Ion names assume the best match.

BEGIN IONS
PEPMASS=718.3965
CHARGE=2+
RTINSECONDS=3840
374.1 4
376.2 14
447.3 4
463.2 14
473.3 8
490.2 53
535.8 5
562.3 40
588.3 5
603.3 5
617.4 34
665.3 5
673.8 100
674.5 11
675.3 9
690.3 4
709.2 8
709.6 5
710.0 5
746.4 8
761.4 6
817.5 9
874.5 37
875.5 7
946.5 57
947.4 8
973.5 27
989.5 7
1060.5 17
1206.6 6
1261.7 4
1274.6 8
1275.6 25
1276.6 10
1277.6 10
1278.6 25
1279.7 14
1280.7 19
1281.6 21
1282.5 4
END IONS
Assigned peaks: 490.2 [y4] | 690.3 [y6] | 761.4 [y7] | 874.5 [y8] | 989.5 [y9] | 1060.5 [y10] | 376.2 [b1] | 447.3 [b2] | 562.3 [b3] | 746.4 [b5] | 817.5 [b6] | 946.5 [b7] | 1261.7 [b10] | 473.3 [y4-NH3] | 709.6 [parent-H2O++] | 875.5 [y8 isotope] | 947.4 [b7 isotope]
Assignment: [TMTpro]-AADLAAEPAFR (secure)
Modified residues: a TMTpro tag on the N-terminus
Monoisotopic mass: 1434.7792 Da
Precursor mass error: -0.5 ppm
Share of listed intensity explained: 43%
Bonds covered: 8 of 10
Measured neutral mass: 1434.778 Da
Order taken from the database: P8-F10

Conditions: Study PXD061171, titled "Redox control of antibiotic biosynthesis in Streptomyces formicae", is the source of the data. Organism(s): Streptomyces formicae. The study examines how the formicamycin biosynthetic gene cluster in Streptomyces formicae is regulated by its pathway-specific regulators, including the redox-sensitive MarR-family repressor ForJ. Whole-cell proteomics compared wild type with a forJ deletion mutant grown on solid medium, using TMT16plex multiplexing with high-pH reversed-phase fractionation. The sample: material: whole-cell biomass; medium: SFM agar; time: 5 days growth. Digest: trypsin. Instrument: Orbitrap Eclipse, CID. Expect fragment mass errors of up to 0.5 m/z.